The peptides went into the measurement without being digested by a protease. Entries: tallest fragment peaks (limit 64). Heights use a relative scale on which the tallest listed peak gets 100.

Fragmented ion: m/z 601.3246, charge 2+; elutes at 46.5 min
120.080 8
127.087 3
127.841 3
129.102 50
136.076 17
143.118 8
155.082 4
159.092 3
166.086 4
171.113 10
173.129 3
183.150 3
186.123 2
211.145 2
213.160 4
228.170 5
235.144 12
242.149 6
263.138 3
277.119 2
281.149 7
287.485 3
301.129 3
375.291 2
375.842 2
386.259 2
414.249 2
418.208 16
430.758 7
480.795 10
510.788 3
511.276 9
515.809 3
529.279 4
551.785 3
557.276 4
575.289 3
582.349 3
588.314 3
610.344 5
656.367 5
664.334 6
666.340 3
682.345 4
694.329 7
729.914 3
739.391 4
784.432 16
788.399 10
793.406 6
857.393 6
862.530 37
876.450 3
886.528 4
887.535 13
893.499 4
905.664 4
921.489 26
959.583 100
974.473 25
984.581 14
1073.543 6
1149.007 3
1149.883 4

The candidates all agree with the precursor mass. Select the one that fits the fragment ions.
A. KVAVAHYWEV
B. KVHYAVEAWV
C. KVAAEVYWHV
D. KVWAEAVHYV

D, KVWAEAVHYV. Matching b and y ions: 3 for A, 3 for B, 3 for C and 10 for D.

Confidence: firm
Annotated peaks: 281.149 -> y2; 418.208 -> y3; 588.314 -> y5; 788.399 -> y7; 974.473 -> y8; 1073.543 -> y9; 228.170 -> b2; 414.249 -> b3; 784.432 -> b7; 921.489 -> b8; 263.138 -> y2-H2O; 211.145 -> b2-NH3; 386.259 -> a3; 893.499 -> a8; 136.076 -> Imm-Y; 159.092 -> Imm-W